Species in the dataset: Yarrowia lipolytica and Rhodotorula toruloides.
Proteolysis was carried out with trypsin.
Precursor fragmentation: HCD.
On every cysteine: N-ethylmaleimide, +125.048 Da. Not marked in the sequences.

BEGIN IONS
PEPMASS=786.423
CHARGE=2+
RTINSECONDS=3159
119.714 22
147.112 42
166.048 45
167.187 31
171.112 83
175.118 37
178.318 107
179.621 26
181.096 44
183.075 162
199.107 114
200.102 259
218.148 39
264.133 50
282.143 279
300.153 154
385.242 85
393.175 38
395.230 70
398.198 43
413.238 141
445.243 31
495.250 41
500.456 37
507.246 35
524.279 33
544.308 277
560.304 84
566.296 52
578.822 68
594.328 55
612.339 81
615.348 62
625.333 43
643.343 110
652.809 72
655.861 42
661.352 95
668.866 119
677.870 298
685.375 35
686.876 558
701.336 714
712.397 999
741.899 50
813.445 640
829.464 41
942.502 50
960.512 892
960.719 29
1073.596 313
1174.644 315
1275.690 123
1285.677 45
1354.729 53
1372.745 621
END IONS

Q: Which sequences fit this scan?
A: AQPTTLFTPAPSAAAK (very high)

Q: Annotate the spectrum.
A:
  147.112 y1
  218.148 y2
  544.308 y6
  615.348 y7
  712.397 y8
  813.445 y9
  960.512 y10
  1073.596 y11
  1174.644 y12
  1275.690 y13
  1372.745 y14
  686.876 y14^2
  200.102 b2
  398.198 b4
  612.339 b6
  942.502 y10-H2O
  578.822 y12-H2O^2
  1354.729 y14-H2O
  677.870 y14-H2O^2
  741.899 y15-H2O^2
  183.075 b2-NH3
  594.328 b6-H2O
  171.112 int PT-CO
  181.096 int PT-H2O
  199.107 int PT
  282.143 int PTT-H2O
  300.153 int PTT
  413.238 int PTTL
  560.304 int PTTLF
  661.352 int PTTLFT

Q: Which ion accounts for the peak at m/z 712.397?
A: m/z: 712.397 | Ion: y8 | Description: the last 8 residues (PAPSAAAK), charge 1+

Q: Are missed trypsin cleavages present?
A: No missed sites.

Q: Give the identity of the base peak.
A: The signal at m/z 712.397 is annotated y8: the last 8 residues (PAPSAAAK), charge 1+.